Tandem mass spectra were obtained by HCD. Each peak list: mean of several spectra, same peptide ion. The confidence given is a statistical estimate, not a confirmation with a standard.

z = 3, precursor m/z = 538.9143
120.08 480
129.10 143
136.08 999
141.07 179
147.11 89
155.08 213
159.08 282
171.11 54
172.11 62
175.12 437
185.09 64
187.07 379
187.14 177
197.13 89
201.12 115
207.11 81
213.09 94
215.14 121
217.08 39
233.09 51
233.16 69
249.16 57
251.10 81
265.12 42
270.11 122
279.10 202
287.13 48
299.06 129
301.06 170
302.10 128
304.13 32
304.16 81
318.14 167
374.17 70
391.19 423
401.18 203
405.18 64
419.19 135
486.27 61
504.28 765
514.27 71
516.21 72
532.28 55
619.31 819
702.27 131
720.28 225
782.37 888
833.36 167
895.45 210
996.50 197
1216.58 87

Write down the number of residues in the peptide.
Residues: 14.

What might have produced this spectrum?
{"GEDPGYTLYDLSER": 0.99}

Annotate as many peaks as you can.
175.12 = y1, 304.16 = y2, 391.19 = y3, 504.28 = y4, 619.31 = y5, 782.37 = y6, 895.45 = y7, 996.50 = y8, 1216.58 = y10, 187.07 = b2, 302.10 = b3, 720.28 = b7, 833.36 = b8, 287.13 = y2-NH3, 374.17 = y3-NH3, 486.27 = y4-H2O, 702.27 = b7-H2O, 159.08 = a2, 155.08 = int. PG, 185.09 = int. DP-CO, 187.14 = int. TL-CO, 197.13 = int. TL-H2O, 201.12 = int. LS, 213.09 = int. DP, 215.14 = int. TL, 217.08 = int. SE, 251.10 = int. YD-CO, 265.12 = int. YT, 270.11 = int. DPG, 279.10 = int. YD, 318.14 = int. PGY, 419.19 = int. PGYT, 532.28 = int. PGYTL, 136.08 = Y immonium

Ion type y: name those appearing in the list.
y1, y2, y3, y4, y5, y6, y7, y8 and y10.

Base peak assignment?
m/z 136.08: Y immonium, the immonium ion of tyrosine.

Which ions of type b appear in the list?
b2, b3, b7 and b8.